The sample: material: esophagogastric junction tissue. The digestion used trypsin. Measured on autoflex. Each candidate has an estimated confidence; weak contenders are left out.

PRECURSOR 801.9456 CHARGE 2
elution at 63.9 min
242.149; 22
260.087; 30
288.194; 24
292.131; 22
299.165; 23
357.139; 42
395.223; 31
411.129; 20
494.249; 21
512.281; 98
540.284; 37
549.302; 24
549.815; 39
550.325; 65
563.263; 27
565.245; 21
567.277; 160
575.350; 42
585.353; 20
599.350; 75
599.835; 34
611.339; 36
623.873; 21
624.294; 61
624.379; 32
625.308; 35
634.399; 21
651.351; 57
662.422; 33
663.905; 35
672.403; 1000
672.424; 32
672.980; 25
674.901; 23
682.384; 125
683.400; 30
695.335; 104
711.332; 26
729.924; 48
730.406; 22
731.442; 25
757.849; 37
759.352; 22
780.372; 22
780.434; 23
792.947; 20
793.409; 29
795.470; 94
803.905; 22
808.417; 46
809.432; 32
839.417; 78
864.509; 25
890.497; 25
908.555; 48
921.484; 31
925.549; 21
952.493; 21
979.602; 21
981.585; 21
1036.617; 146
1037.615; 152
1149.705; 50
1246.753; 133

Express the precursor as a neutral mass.
Evaluating 2 × (m/z − 1.00728) gives 1601.877 Da.

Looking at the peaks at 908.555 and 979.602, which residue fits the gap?
Observed difference: 71.047. Matching residue: alanine (A). Residue mass: 71.037.

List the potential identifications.
SGDPPLGALLAVEHVK 0.99

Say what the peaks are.
512.281 → y4
611.339 → y5 +V
682.384 → y6 +A
795.470 → y7 +L
908.555 → y8 +L
979.602 → y9 +A
1036.617 → y10 +G
1149.705 → y11 +L
575.350 → y11 2+
1246.753 → y12 +P
623.873 → y12 2+
672.403 → y13 2+ +P
729.924 → y14 2+ +D
260.087 → b3 +SGD
357.139 → b4 +P
567.277 → b6 +PL
624.294 → b7 +G
695.335 → b8 +A
808.417 → b9 +L
663.905 → y13-NH3 2+
792.947 → p-H2O 2+
242.149 → LGA internal
624.379 → y12 2+ 13C
1037.615 → y10 13C

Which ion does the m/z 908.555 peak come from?
The signal at m/z 908.555 is annotated y8: the last 8 residues (LLAVEHVK), charge 1+.

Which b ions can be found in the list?
b3, b4, b6, b7, b8 and b9.

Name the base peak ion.
The identity of the m/z 672.403 peak is y13 2+: the last 13 residues (PPLGALLAVEHVK), charge 2+.

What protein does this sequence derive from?
Bifunctional glutamate/proline--tRNA ligase (EPRS1, P07814), residues 10 to 25.